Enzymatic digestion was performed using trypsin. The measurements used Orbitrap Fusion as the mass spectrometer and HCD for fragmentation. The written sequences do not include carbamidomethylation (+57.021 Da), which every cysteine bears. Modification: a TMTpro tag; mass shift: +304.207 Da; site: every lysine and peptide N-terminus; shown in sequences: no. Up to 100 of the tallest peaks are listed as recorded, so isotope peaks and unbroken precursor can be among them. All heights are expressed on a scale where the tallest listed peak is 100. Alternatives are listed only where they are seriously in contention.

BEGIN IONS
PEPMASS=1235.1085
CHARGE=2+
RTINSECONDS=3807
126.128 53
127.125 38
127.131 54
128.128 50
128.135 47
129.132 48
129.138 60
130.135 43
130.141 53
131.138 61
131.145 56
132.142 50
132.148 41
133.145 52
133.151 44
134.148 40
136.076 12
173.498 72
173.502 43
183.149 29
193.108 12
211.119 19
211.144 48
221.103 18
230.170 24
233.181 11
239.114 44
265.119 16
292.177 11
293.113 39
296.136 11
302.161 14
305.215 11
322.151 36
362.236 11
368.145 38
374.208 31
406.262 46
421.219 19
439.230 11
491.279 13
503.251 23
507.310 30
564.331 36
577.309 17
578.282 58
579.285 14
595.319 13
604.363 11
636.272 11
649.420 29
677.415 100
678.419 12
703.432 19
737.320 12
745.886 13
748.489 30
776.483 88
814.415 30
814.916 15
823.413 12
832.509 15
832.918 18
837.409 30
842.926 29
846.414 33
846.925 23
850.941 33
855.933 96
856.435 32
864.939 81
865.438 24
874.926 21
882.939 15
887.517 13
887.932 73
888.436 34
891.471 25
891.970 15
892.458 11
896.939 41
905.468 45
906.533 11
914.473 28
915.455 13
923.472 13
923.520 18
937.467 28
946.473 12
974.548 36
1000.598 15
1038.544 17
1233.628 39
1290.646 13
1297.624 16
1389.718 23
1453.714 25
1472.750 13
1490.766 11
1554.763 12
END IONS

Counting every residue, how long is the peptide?
21 residues.

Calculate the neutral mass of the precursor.
With 1.00728 as the proton mass, (m/z − 1.00728) × 2 = 2468.202 Da.

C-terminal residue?
Glycine, i.e. G.

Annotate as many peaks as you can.
368.145: y3 +YEG; 578.282: y5 +PI; 915.455: y8 +HTV; 406.262: b1 +T; 507.310: b2 +T; 564.331: b3 +G; 677.415: b4 +I; 776.483: b5 +V; 923.520: b6 +M[Oxidation]; 1038.544: b7 +D; 1297.624: b10 +SGD; 1453.714: b12 +GV; 1554.763: b13 +T; 846.414: b14 2+ +H; 896.939: b15 2+ +T; 946.473: b16 2+ +V; 974.548: b7-CH4SO; 1233.628: b10-CH4SO; 1290.646: b11-CH4SO; 1389.718: b12-CH4SO; 1490.766: b13-CH4SO; 837.409: b14-H2O 2+; 887.932: b15-H2O 2+; 937.467: b16-H2O 2+; 649.420: a4; 748.489: a5; 374.208: PIY internal; 439.230: VTHT internal; 503.251: PIYE internal; 136.076: imm. Y; 305.215: cleaved tag; 126.128: tag reporter; 127.125: tag reporter; 127.131: tag reporter; 128.128: tag reporter; 128.135: tag reporter; 129.132: tag reporter; 129.138: tag reporter; 130.135: tag reporter; 130.141: tag reporter; 131.138: tag reporter; 131.145: tag reporter; 132.142: tag reporter; 132.148: tag reporter; 133.145: tag reporter; 133.151: tag reporter; 134.148: tag reporter; 579.285: y5 isotope; 678.419: b4 isotope; 888.436: b15-H2O 2+ isotope

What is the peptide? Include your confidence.
TTGIVM[Oxidation]DSGDGVTHTVPIYEG
Estimated confidence: 0.99

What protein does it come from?
Actin, cytoplasmic 2 (Actg1, P63259), residues 148 to 168 (not unique: other genes encoding it, 4).

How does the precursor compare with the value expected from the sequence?
Taking 1235.1106 as the calculated m/z, the error equals -1.7 ppm.